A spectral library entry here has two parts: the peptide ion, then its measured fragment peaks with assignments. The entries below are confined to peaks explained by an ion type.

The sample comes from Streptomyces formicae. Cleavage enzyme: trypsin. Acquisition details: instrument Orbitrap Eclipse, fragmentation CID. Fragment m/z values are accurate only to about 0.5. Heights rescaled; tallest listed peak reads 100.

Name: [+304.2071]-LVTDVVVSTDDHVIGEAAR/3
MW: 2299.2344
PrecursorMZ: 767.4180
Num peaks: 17
503.26 56 y5
517.34 21 b2
616.36 81 y6
617.38 40 y6 iso1
685.38 24 y13^2+
715.34 42 y7
733.44 85 b4
734.39 30 b4 iso1
832.54 61 b5
843.29 100 b13^2+
899.97 55 b14^2+
931.59 53 b6
992.42 23 b16^2+
1030.66 23 b7
1063.92 27 b18^2+
1270.62 49 y12
1271.57 46 y12 iso1
Est. probability: 99%